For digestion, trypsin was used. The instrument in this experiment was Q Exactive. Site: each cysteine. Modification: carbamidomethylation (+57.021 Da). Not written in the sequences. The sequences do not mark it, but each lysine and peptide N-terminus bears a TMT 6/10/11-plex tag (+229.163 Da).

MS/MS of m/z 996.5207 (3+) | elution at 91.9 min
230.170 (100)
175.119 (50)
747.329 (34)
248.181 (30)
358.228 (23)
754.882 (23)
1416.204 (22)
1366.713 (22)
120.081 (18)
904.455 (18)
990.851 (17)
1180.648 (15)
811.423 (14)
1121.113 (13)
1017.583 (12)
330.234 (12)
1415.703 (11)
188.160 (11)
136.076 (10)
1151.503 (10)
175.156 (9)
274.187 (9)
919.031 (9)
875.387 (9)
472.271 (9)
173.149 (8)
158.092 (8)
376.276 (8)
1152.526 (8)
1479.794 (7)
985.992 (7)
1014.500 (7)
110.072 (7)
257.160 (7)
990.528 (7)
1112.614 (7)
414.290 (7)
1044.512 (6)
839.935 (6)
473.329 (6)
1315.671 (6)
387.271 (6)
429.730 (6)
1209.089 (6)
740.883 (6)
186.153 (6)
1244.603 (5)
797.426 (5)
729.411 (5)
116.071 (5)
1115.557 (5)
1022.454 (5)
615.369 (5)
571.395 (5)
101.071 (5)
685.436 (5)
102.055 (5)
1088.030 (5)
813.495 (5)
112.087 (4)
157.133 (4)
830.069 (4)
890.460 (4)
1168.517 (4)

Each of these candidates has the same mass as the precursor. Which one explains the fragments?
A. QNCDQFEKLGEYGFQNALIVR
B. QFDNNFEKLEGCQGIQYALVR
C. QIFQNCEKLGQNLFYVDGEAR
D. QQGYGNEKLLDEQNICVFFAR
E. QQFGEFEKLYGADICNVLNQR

Result: A, QNCDQFEKLGEYGFQNALIVR. Ion matches (b and y): 28 for A, 5 for B, 3 for C, 3 for D and 3 for E.

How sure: 0.99
Assigned peaks: 230.170 -> cleaved tag, 175.119 -> y1, 747.329 -> b4, 358.228 -> b1, 754.882 -> b8++, 1366.713 -> y12, 120.081 -> Imm-F, 904.455 -> b11++, 990.851 -> parent-NH3+++, 1180.648 -> y10, 811.423 -> b9++, 1121.113 -> y17++, 1017.583 -> y9, 330.234 -> a1, 136.076 -> Imm-Y, 1151.503 -> b7, 274.187 -> y2, 919.031 -> y14++, 875.387 -> b5, 472.271 -> b2, 158.092 -> y1-NH3, 1479.794 -> y13, 985.992 -> b12++, 1014.500 -> b13++, 257.160 -> y2-NH3, 839.935 -> b10++, 1315.671 -> y20++, 387.271 -> y3, 1209.089 -> b16++, 1244.603 -> b17++, 1022.454 -> b6, 571.395 -> y5, 101.071 -> Imm-Q, 685.436 -> y6, 102.055 -> Imm-E, 1088.030 -> b14++, 813.495 -> y7, 112.087 -> Imm-R-NH3